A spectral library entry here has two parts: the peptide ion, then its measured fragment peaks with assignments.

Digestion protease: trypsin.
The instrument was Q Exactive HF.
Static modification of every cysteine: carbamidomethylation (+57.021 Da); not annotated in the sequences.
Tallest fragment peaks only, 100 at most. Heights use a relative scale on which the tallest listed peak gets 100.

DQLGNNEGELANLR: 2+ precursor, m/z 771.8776
101.072 8 imm Q
110.072 12
119.082 14
120.081 32
129.066 10
129.102 17
130.086 6
133.043 11
133.061 27
136.076 18
147.113 10
159.092 21
171.113 8
173.129 7
174.190 7
175.119 29 y1
185.129 8
185.165 6
186.087 6
187.144 7
203.121 8
207.113 9
210.944 17
210.957 8
211.145 6
212.103 7
215.140 9
216.099 7 a2
226.082 10 b2-H2O
227.066 6 b2-NH3
228.098 8
228.134 7
229.118 7
230.114 99
233.095 7
244.093 100 b2
249.123 6
258.123 11
258.145 13
262.086 6
275.172 8
276.134 7
286.140 22
288.203 9 y2
301.150 25
307.142 9
312.156 14
319.108 12
340.150 6 b3-NH3
350.135 10
357.176 20 b3
358.208 7
365.127 9
385.219 6 y3-NH3
402.245 14 y3
404.124 6
421.152 18
422.239 9
444.189 12
444.223 8
458.262 10
472.219 28
473.282 22 y4
475.233 15
478.175 10
497.205 7
543.255 27
563.263 6
586.368 32 y5
591.257 9
612.305 6
625.260 9 b6-NH3
656.361 7
695.904 6
715.408 9 y6
743.385 7
778.833 7
802.375 27
803.379 27
805.301 7
805.809 9
822.337 6
901.468 22 y8
934.846 7
944.499 7
953.384 8
992.385 6
1015.515 28 y9
1084.495 7
1100.439 8
1112.526 8 y10-NH3
1129.552 16 y10
1169.552 10 y11-NH3
1186.580 73 y11
1197.559 7
1237.508 6
1280.579 9
1299.656 21 y12
1353.718 6
1449.573 6
Confidence: firm

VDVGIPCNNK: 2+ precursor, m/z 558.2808
101.071 10
102.056 7
110.072 37
115.087 4
120.081 100
127.087 8
129.066 4
129.103 35 y1-H2O
130.087 15 y1-NH3
131.081 4
133.043 6 imm C(cam)
133.061 7
136.076 71
141.102 4
143.118 6
147.113 23 y1
157.098 9
157.134 6
159.092 6
166.087 6
169.097 6
171.113 8
173.129 20
175.119 22
181.061 4
181.097 4
183.113 7
183.150 5
185.129 5
185.165 9
186.088 4
186.124 5
187.108 12 a2
187.144 4
191.118 30
193.097 5
200.140 8
201.124 13
205.101 6
211.400 8
213.160 5
215.103 23 b2
215.139 6
217.083 7
219.113 12
223.156 12
226.119 5
228.135 8
229.119 6
232.140 5
242.150 5
244.094 6
246.182 5
249.124 5
249.160 24
251.151 9
258.091 6
258.109 7
258.145 5
261.156 4 y2
262.151 12
270.181 5 internal-VGI
272.125 13 internal-DVG
277.119 4
277.155 7
283.129 4
283.145 5
290.113 9
353.182 4 b4-H2O
357.214 6
371.193 15 b4
372.134 7 internal-PCN
375.197 10 y3
385.208 8 internal-DVGI
423.224 6
482.283 8
488.283 4
535.230 8 y4
614.272 5
615.257 10 y5-NH3
632.282 83 y5
632.340 4
658.389 4
681.311 10
686.371 9
740.367 6
745.367 4 y6
759.362 8
766.383 14
802.392 13 y7
803.384 6
810.355 5
812.459 5
825.408 10
839.436 7
840.392 12
897.383 21
902.452 6
968.420 9
1003.460 6
Confidence: firm